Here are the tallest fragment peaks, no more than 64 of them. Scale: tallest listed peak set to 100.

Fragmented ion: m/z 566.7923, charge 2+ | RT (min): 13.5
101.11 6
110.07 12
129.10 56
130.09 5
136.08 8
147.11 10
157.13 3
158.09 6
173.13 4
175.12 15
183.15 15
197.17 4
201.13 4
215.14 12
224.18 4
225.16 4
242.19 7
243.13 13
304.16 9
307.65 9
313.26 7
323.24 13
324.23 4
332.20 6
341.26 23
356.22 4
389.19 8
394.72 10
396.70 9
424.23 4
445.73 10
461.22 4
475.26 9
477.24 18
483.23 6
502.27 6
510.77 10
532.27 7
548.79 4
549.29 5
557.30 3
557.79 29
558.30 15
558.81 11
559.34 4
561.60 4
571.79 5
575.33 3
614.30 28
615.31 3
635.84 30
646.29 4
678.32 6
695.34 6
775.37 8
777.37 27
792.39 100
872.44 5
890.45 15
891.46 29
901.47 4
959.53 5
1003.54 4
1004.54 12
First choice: ELLYHSTNR
Chance of being right: 0.99
Elemental formula: C49H77N15O16
Calculated mass: 1131.5673 Da
Error: +2.4 ppm
Intensity explained: 31%
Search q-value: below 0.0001
Protein: Dipeptidyl-peptidase IV (Celly_3275, F0RF75)
Protein's organism: Cellulophaga lytica
Precursor neutral mass: 1131.570 Da
Order taken from the database: S6-N8
Assigned peaks:
m/z 175.12: y1
m/z 477.24: y4
m/z 614.30: y5
m/z 307.65: y5++
m/z 777.37: y6
m/z 389.19: y6++
m/z 890.45: y7
m/z 445.73: y7++
m/z 1003.54: y8
m/z 502.27: y8++
m/z 243.13: b2
m/z 356.22: b3
m/z 158.09: y1-NH3
m/z 872.44: y7-H2O
m/z 215.14: a2
m/z 557.79: prec-H2O++
m/z 110.07: imm H
m/z 136.08: imm Y
Likely interfering peptide: KLVPYAENAK (2+, m/z 566.82): y1 147.11, b2 242.19, b3 341.26, y5 532.27, y6 695.34, y7 792.39, y8 891.46, y9 1004.54

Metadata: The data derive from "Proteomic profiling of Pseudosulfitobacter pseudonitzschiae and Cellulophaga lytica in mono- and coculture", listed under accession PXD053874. Species in the dataset: Cellulophaga lytica and Pseudosulfitobacter pseudonitzschiae. Recorded for this sample: material: cells from agar colonies; medium: RMAR agar (1.2% agar). Protease used: trypsin. Acquired on Orbitrap Exploris 480 with HCD.